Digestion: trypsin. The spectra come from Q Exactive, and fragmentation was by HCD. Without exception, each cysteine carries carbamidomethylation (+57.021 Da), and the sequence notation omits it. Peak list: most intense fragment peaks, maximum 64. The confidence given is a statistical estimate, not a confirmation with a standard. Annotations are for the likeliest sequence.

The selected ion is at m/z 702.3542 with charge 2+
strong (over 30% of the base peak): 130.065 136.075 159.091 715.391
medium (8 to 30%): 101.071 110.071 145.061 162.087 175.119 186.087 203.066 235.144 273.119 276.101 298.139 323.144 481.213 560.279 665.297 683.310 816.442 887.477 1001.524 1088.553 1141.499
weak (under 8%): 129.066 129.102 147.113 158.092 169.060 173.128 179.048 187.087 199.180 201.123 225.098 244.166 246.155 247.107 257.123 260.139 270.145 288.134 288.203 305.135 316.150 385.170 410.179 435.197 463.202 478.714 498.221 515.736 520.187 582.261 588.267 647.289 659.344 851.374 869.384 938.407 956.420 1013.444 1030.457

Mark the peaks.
{"y1-NH3": 158.092, "y1": 175.119, "b2": 203.066, "ATP internal": 270.145, "SNA internal": 273.119, "y2": 288.203, "b3-H2O": 298.139, "b3": 316.150, "b4-H2O": 385.170, "b6": 588.267, "y6": 715.391, "y7": 816.442, "y8": 887.477, "y9": 1001.524, "y10": 1088.553}

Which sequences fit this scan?
#1 DSLSNATPCAVLR: 99%

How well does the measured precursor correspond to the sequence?
A theoretical m/z of 702.3510 puts the error at +4.5 ppm.

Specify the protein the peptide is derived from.
Nitric oxide synthase-interacting protein (NOSIP, Q9Y314), residues 228 to 240.

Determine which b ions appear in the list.
b2, b3 and b6.

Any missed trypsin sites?
Zero.